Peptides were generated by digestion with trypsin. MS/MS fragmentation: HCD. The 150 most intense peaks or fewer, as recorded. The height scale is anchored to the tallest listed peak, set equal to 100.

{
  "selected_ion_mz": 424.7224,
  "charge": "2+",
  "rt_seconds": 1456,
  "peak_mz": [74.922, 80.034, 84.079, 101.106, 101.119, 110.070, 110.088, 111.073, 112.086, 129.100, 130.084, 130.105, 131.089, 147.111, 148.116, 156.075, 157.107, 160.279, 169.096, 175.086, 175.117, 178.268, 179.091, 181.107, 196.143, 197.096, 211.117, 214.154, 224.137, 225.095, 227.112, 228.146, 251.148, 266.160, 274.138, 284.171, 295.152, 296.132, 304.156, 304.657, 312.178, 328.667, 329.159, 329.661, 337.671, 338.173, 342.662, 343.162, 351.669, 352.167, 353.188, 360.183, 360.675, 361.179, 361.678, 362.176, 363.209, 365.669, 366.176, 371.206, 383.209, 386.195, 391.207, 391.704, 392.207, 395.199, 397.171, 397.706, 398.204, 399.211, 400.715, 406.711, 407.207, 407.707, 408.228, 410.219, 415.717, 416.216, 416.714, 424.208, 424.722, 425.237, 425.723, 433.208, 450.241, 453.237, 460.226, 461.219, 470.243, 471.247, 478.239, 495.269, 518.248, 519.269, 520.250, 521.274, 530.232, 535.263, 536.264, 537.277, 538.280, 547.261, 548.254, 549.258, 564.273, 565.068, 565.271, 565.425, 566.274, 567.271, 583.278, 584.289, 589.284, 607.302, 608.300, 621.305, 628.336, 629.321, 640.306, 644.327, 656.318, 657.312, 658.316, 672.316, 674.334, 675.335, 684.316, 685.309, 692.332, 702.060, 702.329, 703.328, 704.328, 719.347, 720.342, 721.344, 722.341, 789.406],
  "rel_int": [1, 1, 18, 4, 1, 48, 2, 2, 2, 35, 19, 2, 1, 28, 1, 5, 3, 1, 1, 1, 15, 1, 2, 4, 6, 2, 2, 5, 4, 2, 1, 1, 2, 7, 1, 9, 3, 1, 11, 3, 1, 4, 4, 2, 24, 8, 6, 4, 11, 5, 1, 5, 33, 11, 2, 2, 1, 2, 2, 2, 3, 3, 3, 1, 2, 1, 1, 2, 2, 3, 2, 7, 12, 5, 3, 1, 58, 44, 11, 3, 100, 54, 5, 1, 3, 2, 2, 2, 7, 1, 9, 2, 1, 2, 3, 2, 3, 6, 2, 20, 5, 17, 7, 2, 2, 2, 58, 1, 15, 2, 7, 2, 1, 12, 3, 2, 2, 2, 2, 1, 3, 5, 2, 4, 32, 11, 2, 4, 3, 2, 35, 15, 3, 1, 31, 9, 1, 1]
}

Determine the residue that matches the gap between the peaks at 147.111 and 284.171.
The peaks are 137.060 apart, matching histidine (H) with residue mass 137.059.

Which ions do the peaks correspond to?
y1+ +K 147.111
y2+ +H 284.171
y3+ +S 371.206
y6+ +AYS 692.332
b2+ +RA 228.146
b3+ +Y 391.207
b4+ +S 478.239
b5+ +S 565.271
b6+ +H 702.329
b6++ 351.669
y1-H2O+ 129.100
y1-NH3+ 130.084
y2-H2O+ 266.160
y3-H2O+ 353.188
b2-NH3+ 211.117
b4-H2O+ 460.226
b5-H2O+ 547.261
b6-H2O+ 684.316
b6-NH3+ 685.309
b6-H2O++ 342.662
a3+ 363.209
a4+ 450.241
a5+ 537.277
a6+ 674.334
parent-H2O++ 415.717
parent++ 424.722
internal SH 225.095
immonium K-NH3 84.079
immonium K 101.106
immonium H 110.070
immonium R-NH3 112.086
immonium H M+1 111.073
y1-H2O+ M+1 130.105
y1-NH3+ M+1 131.089
y1+ M+1 148.116
b6-H2O++ M+1 343.162
b6++ M+1 352.167
parent-H2O++ M+1 416.216
parent-H2O++ M+2 416.714
a5+ M+1 538.280
b5+ M+1 566.274
a6+ M+1 675.335
b6+ M+1 703.328
b6+ M+2 704.328

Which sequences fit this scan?
- RAYSSHK (high)

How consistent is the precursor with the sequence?
Referenced to the computed m/z of 424.7223, the error is +0.2 ppm.

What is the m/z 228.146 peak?
m/z 228.146 corresponds to b2+, i.e. the first 2 residues (RA), charge 1+.

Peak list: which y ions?
y1, y2, y3 and y6.